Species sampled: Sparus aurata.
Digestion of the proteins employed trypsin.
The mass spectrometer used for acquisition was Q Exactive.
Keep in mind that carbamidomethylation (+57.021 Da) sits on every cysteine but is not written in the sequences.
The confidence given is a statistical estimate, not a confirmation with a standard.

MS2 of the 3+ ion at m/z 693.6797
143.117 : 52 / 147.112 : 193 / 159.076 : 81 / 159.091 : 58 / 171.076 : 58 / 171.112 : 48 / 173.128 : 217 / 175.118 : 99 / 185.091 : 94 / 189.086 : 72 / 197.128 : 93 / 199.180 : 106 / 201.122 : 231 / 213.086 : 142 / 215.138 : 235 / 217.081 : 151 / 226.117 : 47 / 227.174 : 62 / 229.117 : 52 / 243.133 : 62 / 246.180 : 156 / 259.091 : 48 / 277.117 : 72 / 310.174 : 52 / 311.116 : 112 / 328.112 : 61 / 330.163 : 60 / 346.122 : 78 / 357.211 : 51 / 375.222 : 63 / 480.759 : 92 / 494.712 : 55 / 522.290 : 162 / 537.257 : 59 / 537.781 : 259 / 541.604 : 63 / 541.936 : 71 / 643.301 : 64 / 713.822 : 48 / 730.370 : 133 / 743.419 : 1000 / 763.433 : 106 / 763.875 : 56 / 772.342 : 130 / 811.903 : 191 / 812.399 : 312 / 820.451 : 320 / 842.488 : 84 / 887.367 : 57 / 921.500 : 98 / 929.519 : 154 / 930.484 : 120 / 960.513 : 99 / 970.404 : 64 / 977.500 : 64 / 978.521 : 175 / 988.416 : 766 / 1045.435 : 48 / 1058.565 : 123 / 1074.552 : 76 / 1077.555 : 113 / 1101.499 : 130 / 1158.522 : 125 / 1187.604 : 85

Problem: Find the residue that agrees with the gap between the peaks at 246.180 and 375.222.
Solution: That is a gap of 129.042, so it matches glutamate (E) (residue mass 129.043).

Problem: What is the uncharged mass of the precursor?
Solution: Neutral mass: 2078.017 Da; formula: (m/z − 1.00728) × 3.

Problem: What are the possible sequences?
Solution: TDELREEDIGTGAGLFEVK (high, 99%)

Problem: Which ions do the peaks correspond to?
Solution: 147.112 = y1, 189.086 = a2, 217.081 = b2, 246.180 = y2, 328.112 = b3-H2O, 346.122 = b3, 357.211 = y3-H2O, 375.222 = y3, 480.759 = y10-H2O++, 494.712 = b8++, 522.290 = y4, 713.822 = b14-H2O++, 763.433 = y7, 820.451 = y8, 921.500 = y9, 960.513 = y10-H2O, 970.404 = b8-H2O, 978.521 = y10, 988.416 = b8, 1101.499 = b9, 1158.522 = b10